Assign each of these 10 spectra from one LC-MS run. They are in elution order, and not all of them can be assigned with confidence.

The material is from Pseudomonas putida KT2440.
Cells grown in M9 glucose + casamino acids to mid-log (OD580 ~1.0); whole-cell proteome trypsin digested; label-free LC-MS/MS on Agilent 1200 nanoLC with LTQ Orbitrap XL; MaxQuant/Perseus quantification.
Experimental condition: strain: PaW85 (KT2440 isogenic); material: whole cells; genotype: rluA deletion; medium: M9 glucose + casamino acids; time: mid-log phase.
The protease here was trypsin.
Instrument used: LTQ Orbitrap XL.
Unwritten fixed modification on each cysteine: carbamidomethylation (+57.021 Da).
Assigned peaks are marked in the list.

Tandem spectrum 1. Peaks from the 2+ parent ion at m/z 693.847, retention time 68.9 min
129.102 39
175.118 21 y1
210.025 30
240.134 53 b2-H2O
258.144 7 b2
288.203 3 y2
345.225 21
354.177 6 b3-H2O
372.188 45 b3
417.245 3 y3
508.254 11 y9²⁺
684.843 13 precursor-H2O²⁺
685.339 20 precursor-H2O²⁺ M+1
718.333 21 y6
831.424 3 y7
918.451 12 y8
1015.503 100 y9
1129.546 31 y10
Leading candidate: EKNPSLADDELR (95%) or EKNPSLADEDLR (5%)
Modifications: none
Bond coverage: 8 of 11
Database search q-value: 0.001
Stretches of unproven order: E1-K2, A7-D9

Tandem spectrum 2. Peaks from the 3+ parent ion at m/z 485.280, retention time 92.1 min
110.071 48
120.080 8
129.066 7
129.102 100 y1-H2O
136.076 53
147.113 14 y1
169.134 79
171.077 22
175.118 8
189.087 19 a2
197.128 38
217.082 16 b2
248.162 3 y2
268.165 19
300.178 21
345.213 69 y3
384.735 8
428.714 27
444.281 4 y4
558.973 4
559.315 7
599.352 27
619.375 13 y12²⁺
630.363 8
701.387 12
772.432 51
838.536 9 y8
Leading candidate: TDDGVKPAIIVPTK (85%) or TDDGIKPAVIVPTK (5%)
Modifications: none
Bond coverage: 6 of 13
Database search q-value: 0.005
Stretches of unproven order: T1-D2, D3-K6, P7-I10

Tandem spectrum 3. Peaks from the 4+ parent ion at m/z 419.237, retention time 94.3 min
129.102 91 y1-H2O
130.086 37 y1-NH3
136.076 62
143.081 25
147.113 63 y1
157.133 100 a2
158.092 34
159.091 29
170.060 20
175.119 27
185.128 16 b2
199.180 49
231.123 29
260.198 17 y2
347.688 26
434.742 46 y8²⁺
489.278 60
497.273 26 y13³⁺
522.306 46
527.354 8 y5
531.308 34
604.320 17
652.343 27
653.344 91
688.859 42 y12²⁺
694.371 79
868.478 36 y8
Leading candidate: ALLNEKHPEDGPLLK (90%)
Modifications: none
Bond coverage: 6 of 14
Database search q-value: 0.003
Stretches of unproven order: A1-L2, N4-H7, P8-D10, G11-L13

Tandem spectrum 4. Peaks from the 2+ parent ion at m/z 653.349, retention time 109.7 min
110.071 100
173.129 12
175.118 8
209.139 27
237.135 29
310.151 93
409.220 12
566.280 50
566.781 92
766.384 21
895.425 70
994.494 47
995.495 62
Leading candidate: not identified

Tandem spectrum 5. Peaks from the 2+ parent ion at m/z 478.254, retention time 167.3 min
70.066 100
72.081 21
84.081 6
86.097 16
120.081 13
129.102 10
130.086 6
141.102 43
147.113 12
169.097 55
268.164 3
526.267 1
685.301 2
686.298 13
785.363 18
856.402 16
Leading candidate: no reliable match

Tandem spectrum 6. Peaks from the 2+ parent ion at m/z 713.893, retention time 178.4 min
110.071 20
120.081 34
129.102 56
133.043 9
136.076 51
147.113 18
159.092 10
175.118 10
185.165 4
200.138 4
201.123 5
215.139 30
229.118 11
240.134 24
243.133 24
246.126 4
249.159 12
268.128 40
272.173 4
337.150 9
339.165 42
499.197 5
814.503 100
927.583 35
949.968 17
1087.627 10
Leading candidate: no confident match

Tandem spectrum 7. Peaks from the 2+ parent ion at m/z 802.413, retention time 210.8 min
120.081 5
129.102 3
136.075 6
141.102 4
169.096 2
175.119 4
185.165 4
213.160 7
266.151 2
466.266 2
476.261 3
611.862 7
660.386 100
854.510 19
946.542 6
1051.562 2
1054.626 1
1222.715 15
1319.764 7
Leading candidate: no confident match

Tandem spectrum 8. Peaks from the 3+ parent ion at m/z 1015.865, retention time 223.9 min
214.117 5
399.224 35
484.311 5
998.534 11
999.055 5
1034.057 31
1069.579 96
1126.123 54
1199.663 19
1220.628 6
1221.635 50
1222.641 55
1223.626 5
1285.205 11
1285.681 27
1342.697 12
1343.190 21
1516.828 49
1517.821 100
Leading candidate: unknown

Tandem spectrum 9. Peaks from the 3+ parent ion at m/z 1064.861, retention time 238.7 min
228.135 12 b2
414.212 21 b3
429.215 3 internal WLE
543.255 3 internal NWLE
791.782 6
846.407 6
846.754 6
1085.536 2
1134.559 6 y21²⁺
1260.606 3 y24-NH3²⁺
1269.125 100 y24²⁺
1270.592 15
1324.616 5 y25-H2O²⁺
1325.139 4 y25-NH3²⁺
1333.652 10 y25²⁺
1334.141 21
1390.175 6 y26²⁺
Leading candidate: LNWLEPGDVEEALNAANAIGDDRLQQQGR (60%)

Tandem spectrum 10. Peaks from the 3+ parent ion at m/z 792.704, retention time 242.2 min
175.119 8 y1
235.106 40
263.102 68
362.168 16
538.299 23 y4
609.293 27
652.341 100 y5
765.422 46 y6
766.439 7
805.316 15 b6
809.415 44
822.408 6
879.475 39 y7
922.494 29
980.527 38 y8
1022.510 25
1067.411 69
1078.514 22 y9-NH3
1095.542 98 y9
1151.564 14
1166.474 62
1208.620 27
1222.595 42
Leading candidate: MKDDEWYDVVDTNLNSLYR (90%)
Modifications: none
Bond coverage: 8 of 18
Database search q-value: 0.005
Stretches of unproven order: M1-W6, Y7-V10, S16-Y18